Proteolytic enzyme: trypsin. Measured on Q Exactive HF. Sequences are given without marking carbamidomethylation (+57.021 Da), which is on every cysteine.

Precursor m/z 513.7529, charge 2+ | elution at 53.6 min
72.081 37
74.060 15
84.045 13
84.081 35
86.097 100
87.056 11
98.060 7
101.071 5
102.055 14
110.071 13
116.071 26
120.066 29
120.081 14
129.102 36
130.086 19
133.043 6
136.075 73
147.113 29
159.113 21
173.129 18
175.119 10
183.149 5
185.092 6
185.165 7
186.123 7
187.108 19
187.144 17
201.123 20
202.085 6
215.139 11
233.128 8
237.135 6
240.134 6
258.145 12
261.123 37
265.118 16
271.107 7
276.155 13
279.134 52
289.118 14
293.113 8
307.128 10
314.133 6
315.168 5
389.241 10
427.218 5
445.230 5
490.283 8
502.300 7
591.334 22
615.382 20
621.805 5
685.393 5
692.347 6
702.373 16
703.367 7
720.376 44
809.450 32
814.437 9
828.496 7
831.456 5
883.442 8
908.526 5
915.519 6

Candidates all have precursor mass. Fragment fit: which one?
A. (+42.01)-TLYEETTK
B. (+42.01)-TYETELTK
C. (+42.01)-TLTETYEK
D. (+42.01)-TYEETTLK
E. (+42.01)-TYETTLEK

(+42.01)-TYETTLEK, labeled E. In terms of matched b and y ions, the counts are 2 for A, 6 for B, 3 for C, 5 for D and 8 for E.

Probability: 85%
Marked peaks: 74.060 [immonium T], 84.045 [immonium E-18], 84.081 [immonium K-17], 86.097 [immonium L/I], 102.055 [immonium E], 116.071 [a(1)], 129.102 [y(1)-18], 130.086 [y(1)-17], 136.075 [immonium Y], 147.113 [y(1)], 187.144 [internal-TL-28], 215.139 [internal-TL], 237.135 [y(4)-17^2+], 258.145 [y(2)-18], 265.118 [internal-YE-28], 276.155 [y(2)], 279.134 [a(2)], 289.118 [b(2)-18], 293.113 [internal-YE], 307.128 [b(2)], 389.241 [y(3)], 445.230 [internal-ETTL], 490.283 [y(4)], 591.334 [y(5)], 720.376 [y(6)], 883.442 [y(7)]